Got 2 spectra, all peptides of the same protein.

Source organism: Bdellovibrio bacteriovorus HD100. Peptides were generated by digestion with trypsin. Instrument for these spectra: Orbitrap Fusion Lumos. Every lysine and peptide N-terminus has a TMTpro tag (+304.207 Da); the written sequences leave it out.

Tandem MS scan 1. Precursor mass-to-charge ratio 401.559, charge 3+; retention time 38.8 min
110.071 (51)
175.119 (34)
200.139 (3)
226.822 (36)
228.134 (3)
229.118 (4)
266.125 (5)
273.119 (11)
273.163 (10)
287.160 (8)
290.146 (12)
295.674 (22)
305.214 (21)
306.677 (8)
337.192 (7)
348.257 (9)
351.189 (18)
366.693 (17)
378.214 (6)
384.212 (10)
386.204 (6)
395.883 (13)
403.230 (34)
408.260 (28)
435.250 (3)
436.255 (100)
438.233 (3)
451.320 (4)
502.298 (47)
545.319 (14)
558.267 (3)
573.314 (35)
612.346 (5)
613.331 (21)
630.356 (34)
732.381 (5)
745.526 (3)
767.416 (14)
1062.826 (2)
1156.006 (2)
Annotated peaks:
mz,ion
175.119,y1
290.146,y2
403.230,y3
502.298,y4
630.356,y5
767.416,y6
384.212,y6++
436.255,b1
573.314,b2
287.160,b2++
351.189,b3++
273.119,y2-NH3
386.204,y3-NH3
612.346,y5-H2O
613.331,y5-NH3
306.677,y5-H2O++
408.260,a1
545.319,a2
395.883,precursor-NH3+++
200.139,int. QV-CO
228.134,int. QV
229.118,int. LD
266.125,int. HQ
110.071,imm. H
305.214,tag ion
Peptide call: MHQVLDR (0.99)

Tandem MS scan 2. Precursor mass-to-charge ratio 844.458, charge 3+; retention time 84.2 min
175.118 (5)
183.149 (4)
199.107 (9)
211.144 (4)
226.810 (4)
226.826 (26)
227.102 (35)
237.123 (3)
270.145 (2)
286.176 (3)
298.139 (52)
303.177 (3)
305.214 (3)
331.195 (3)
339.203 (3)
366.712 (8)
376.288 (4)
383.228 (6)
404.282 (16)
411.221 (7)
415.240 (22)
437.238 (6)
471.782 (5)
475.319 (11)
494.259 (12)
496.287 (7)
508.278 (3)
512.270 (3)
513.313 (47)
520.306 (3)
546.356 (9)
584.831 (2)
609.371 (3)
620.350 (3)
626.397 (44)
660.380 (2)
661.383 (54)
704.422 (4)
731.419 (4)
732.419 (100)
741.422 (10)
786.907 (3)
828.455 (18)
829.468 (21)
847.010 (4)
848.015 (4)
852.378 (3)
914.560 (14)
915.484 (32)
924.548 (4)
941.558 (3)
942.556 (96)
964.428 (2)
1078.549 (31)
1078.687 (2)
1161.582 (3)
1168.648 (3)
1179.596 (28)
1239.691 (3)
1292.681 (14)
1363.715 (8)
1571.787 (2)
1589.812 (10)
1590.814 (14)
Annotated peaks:
mz,ion
175.118,y1
303.177,y2
513.313,y4
626.397,y5
741.422,y6
828.455,y7
915.484,y8
1078.549,y9
1179.596,y10
1292.681,y11
1363.715,y12
1589.812,y14
404.282,b1
475.319,b2
546.356,b3
661.383,b4
732.419,b5
829.468,b6
942.556,b7
1168.648,b9
1239.691,b10
496.287,y4-NH3
609.371,y5-NH3
1161.582,y10-H2O
924.548,b7-H2O
376.288,a1
704.422,a5
914.560,a7
183.149,int. PL-CO
199.107,int. PE-CO
211.144,int. PL
227.102,int. PE
286.176,int. ALT
298.139,int. PEA
339.203,int. PLQ
411.221,int. LPEA
437.238,int. PLPE
508.278,int. PLPEA
512.270,int. PEALT
305.214,tag ion
1590.814,y14 isotope
Peptide call: VAADAPLPEALTYSSDLPLQR (0.99)

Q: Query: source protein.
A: Replication restart protein PriA (priA, Q6MGZ0).

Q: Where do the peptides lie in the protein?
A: VAADAPLPEALTYSSDLPLQR (9-29), MHQVLDR (355-361).

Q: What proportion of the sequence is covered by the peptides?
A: 28 of 681 residues, which is 4%.